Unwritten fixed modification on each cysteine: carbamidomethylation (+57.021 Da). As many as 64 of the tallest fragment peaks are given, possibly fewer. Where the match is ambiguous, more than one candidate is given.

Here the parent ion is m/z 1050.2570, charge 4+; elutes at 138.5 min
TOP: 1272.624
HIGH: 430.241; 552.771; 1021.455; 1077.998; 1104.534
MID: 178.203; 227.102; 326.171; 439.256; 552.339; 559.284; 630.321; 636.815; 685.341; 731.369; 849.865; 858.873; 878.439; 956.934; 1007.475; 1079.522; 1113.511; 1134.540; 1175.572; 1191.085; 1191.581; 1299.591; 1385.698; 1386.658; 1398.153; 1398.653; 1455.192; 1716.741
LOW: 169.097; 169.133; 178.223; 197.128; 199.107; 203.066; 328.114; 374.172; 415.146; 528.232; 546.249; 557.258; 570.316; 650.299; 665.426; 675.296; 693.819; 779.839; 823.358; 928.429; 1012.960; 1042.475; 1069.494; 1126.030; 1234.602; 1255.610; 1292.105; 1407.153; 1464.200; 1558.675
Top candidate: YRLHDNENAWSGDSAPVELILSDETLPAPEFTAEPASR
Reliability: 99%
PTMs: none
Calculated monoisotopic mass: 4196.9927 Da
Precursor mass error: +1.5 ppm
Intensity explained: 91%
Cleavages seen: 27 of 37
Measured neutral mass: 4196.999 Da
Labelled peaks: 430.241 (y4), 559.284 (y5), 630.321 (y6), 731.369 (y7), 878.439 (y8), 1007.475 (y9), 1104.534 (y10), 552.771 (y10^2), 1175.572 (y11), 1272.624 (y12), 636.815 (y12^2), 1385.698 (y13), 570.316 (b4), 685.341 (b5), 928.429 (b7), 1042.475 (b8), 1113.511 (b9), 557.258 (b9^2), 1299.591 (b10), 650.299 (b10^2), 693.819 (b11^2), 1558.675 (b13), 779.839 (b13^2), 823.358 (b14^2), 1716.741 (b15), 858.873 (b15^2), 956.934 (b17^2), 1021.455 (b18^2), 1077.998 (b19^2), 1134.540 (b20^2), 1191.085 (b21^2), 1234.602 (b22^2), 1292.105 (b23^2), 1407.153 (b25^2), 849.865 (b15-18^2), 1069.494 (b19-17^2), 1126.030 (b20-17^2), 1398.153 (b25-18^2), 1398.653 (b25-17^2), 1455.192 (b26-17^2), 169.097 (int(AP)), 169.133 (int(PV-28)), 197.128 (int(PV)), 199.107 (int(PE-28)), 203.066 (int(DS)), 227.102 (int(PE)), 326.171 (int(PVE)), 374.172 (int(PEF)), 439.256 (int(PVEL)), 552.339 (int(PVELI)), 665.426 (int(PVELIL)), 675.296 (int(PEFTAE)), 1191.581 (b21^2 13C)

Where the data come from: Material from Macaca mulatta was analysed. High Select depletion of abundant plasma proteins, detergent-cocktail extraction, precipitation and on-pellet trypsin digestion (SEPOD); nano-LC on 65 cm CSH C18 column, 180 min gradient, Orbitrap Fusion Lumos DDA, 240k MS1, HCD MS2 in Orbitrap. Sample details: material: depleted plasma; health: cortical injury of primary motor cortex; time: 14 days after injury (before second infusion). Protease for the digest: trypsin. The measurements used Orbitrap Fusion Lumos as the mass spectrometer and HCD for fragmentation.